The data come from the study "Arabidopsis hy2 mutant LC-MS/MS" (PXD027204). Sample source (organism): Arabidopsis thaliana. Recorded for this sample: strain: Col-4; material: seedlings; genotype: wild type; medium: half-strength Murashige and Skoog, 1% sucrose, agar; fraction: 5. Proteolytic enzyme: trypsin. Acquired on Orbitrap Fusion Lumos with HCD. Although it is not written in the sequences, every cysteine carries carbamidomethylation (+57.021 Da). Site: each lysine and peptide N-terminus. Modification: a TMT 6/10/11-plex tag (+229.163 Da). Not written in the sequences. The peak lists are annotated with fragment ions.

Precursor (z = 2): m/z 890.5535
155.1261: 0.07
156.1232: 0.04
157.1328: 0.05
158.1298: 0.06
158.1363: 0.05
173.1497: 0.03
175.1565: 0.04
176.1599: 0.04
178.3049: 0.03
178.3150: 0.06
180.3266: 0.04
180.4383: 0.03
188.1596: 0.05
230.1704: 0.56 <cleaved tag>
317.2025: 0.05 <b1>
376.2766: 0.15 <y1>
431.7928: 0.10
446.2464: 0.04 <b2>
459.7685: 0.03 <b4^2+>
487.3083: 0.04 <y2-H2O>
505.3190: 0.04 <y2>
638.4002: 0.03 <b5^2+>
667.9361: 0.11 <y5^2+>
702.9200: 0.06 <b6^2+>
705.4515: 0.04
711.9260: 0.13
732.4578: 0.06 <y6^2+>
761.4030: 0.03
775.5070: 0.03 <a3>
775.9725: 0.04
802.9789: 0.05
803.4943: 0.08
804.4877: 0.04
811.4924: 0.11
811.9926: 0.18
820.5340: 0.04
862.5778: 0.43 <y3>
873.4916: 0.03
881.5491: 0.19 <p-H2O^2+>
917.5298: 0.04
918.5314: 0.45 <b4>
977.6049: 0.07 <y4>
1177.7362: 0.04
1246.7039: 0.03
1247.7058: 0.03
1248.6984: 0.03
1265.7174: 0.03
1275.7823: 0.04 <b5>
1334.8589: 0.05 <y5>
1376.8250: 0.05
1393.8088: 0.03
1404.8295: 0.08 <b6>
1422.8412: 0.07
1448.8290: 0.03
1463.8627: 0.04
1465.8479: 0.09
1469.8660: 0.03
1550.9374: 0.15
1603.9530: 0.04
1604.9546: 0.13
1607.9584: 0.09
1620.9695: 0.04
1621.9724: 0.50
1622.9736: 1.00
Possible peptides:
1. SEKDKEK (confidence 99%)
Calculated mass: 1779.0913 Da | Error: +0.6 ppm | Matched intensity: 39% | Cleavages seen: 6 of 6 | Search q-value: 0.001 | Residues the ladder does not order: none